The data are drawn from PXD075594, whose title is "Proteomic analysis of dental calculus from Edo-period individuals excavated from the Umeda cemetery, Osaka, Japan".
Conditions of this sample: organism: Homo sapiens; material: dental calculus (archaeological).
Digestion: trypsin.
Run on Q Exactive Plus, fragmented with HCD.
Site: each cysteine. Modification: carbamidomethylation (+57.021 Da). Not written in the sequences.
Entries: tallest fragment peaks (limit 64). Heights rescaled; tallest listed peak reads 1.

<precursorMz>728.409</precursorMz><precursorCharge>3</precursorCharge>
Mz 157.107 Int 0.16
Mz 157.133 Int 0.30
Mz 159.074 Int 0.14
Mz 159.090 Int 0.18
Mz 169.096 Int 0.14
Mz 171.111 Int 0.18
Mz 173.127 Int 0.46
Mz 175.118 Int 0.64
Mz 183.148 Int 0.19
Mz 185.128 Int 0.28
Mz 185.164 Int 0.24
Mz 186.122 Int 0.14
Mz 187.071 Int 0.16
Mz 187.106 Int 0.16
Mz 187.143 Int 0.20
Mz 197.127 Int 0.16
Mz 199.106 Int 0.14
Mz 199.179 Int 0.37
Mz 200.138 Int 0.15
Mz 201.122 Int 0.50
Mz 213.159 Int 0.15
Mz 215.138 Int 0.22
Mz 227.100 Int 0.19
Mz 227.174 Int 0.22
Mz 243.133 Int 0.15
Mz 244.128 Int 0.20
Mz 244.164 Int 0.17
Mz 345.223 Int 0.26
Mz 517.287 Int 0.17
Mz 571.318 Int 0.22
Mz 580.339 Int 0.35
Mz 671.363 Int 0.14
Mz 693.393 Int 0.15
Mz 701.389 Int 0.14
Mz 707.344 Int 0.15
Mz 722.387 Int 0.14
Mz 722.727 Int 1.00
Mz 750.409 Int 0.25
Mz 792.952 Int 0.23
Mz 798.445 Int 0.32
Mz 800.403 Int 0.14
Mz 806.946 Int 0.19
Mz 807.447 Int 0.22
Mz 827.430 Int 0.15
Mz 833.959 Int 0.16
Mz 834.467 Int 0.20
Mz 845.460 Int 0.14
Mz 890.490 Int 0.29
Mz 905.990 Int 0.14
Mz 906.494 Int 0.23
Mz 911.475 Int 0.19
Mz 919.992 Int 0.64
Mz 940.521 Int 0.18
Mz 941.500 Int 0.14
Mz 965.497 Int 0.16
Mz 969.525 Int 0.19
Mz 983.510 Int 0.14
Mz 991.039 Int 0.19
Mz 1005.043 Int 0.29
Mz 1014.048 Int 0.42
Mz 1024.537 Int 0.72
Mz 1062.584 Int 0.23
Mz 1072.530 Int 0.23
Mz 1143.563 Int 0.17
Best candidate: RFVNPLYIRPENIPEVAR (0.99)
Formula: C100H159N29O26; Intensity explained: 51%; Precursor neutral mass: 2182.205 Da; Order not fixed by the main ion series: V3-N4, P5-Y7, I8-R9, P10-E11, P14-E15
Fragment assignments:
mz,ion
157.11,y1-H2O
171.11,int. VA
175.12,y1
199.11,int. PE-CO
227.10,int. PE
345.22,y3
517.29,b4
571.32,y5
580.34,b9²⁺
693.39,b11²⁺
722.39,precursor-H2O³⁺
722.73,precursor-NH3³⁺
750.41,b12²⁺
798.45,y7
806.95,b13²⁺
807.45,b13²⁺+i
833.96,y14²⁺
834.47,y14²⁺+i
890.49,b7
911.48,b15-NH3²⁺
919.99,b15²⁺
940.52,y16²⁺
969.53,b16²⁺
1005.04,b17²⁺
1014.05,y17²⁺
1024.54,y9